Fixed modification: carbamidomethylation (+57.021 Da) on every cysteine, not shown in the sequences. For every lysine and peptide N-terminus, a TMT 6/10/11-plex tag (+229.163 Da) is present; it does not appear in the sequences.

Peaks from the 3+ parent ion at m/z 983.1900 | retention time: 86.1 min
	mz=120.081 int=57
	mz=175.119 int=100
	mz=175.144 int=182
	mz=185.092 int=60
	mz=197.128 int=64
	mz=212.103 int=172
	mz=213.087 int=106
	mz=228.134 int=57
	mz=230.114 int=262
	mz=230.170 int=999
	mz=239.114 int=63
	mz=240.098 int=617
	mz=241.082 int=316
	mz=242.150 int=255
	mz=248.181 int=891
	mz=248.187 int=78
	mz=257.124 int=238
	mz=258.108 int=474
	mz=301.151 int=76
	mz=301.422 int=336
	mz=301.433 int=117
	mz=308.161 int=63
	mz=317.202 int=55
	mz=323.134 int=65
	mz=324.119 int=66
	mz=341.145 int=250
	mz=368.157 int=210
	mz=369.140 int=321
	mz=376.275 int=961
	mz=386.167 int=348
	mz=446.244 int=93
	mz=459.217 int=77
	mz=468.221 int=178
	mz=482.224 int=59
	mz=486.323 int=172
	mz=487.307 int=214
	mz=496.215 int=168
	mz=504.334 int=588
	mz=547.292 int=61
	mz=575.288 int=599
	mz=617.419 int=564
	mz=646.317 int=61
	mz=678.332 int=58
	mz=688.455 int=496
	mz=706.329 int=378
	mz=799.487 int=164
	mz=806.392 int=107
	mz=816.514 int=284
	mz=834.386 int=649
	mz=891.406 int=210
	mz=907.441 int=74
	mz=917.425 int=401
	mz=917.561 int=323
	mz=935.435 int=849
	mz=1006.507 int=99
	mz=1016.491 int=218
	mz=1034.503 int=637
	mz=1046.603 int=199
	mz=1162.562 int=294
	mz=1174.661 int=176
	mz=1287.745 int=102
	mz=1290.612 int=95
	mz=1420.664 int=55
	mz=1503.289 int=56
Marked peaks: 230.170 whole tag; 376.275 y(1); 935.435 b(6); 834.386 b(5); 1034.503 b(7); 240.098 QE-H2O internal; 575.288 b(3); 504.334 y(2); 617.419 y(3); 688.455 y(4); 258.108 QE internal; 917.425 b(6)-H2O; 706.329 b(4); 386.167 QQE internal; 917.561 y(6); 1162.562 b(8); 816.514 y(5); 230.114 QT internal; 242.150 QI internal; 257.124 QQ internal; 1016.491 b(7)-H2O; 487.307 y(2)-NH3; 368.157 QQE-H2O internal; 1046.603 y(7); 1174.661 y(8); 486.323 y(2)-H2O; 212.103 QT-H2O internal; 799.487 y(5)-NH3; 806.392 a(5); 1287.745 y(9); 1006.507 a(7); 1290.612 b(9); 446.244 b(2); 301.151 TQA internal; 907.441 a(6); 547.292 a(3); 678.332 a(4); 228.134 VQ internal; 317.202 b(1)
Best hit: SEEMQTVQQEQILQETQALQK
Posterior probability: 0.99
PTMs: only the fixed ones; Chemical formula: C119[13C]8H213N31[15N]2O44S; Monoisotopic mass: 2946.5374 Da; Intensity explained: 76%; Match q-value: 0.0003; Protein: Plectin (Plec, Q9QXS1); Location: 2618-2638; Organism: Mus musculus; Precursor neutral mass: 2946.548 Da

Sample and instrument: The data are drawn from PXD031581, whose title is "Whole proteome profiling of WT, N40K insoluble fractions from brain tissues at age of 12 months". This sample is of Mus musculus origin. The sample: run type: fraction series; material: hippocampus; time: 12 months of age; extract: RIPA-insoluble fraction (8 M urea, 2% SDS); tmt mix: wild type and N40K transgenic; fraction: 29. Digested with trypsin. MS2 spectra: HCD, acquired on Q Exactive HF.